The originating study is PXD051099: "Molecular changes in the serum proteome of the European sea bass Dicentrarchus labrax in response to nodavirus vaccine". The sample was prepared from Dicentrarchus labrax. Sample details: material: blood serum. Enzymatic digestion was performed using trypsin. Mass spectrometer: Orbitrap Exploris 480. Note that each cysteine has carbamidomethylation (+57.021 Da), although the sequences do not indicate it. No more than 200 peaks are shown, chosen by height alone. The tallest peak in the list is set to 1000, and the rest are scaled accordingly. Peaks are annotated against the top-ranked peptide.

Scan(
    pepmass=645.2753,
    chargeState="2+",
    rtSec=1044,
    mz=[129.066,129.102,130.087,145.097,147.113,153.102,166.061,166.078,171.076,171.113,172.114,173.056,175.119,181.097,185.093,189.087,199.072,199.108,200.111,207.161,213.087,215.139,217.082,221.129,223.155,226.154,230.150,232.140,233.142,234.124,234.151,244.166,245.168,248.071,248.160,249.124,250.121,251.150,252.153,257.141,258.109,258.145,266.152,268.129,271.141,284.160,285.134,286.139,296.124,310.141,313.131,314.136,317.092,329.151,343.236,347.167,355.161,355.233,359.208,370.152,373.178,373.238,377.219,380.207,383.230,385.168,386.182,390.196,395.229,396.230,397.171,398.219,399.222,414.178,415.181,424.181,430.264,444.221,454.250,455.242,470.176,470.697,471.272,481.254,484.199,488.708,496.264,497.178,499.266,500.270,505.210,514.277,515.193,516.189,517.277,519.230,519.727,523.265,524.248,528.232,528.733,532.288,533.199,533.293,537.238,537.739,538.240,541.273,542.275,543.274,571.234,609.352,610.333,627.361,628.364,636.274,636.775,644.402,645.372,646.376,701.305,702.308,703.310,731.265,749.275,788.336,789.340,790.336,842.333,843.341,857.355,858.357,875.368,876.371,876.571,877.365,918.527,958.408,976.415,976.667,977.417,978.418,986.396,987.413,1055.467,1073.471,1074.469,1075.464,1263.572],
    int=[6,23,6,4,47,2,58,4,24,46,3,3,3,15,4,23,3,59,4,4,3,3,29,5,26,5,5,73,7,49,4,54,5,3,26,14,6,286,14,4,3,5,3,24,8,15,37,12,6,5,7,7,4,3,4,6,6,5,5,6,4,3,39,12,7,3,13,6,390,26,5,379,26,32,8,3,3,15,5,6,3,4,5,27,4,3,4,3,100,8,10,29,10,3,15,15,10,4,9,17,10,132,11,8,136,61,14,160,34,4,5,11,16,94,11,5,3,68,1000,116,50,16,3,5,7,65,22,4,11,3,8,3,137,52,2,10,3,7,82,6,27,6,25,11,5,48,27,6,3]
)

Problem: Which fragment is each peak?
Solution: y1 at 175.12; y2 at 232.14; y3 at 347.17; y4 at 444.22; y5 at 541.27; y6 at 701.31; y7 at 788.34; y8 at 875.37; y9 at 976.42; y9++ at 488.71; y10 at 1073.47; y10++ at 537.24; b2 at 217.08; b3 at 314.14; b7 at 749.28; y5-H2O at 523.27; y5-NH3 at 524.25; y8-H2O at 857.36; y9-H2O at 958.41; y10-H2O at 1055.47; y10-H2O++ at 528.23; b2-H2O at 199.07; b3-H2O at 296.12; b4-H2O at 397.17; b5-H2O at 484.20; b6-H2O at 571.23; b7-H2O at 731.27; a2 at 189.09; prec-H2O++ at 636.27; internal-PTS-H2O at 268.13; internal-PTS at 286.14; internal-PPD at 310.14; internal-PTSSC at 533.20; y2 iso1 at 233.14; y10-H2O++ iso1 at 528.73; y10++ iso1 at 537.74; y10++ iso2 at 538.24; y5 iso1 at 542.28; y5 iso2 at 543.27; prec-H2O++ iso1 at 636.78; y6 iso1 at 702.31; y6 iso2 at 703.31; y7 iso1 at 789.34; y7 iso2 at 790.34; y8-H2O iso1 at 858.36; y8 iso1 at 876.37; y9 iso1 at 977.42; y9 iso2 at 978.42; y10 iso1 at 1074.47; y10 iso2 at 1075.46

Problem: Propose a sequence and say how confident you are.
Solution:
- TDPTSSCPPDGR | 0.99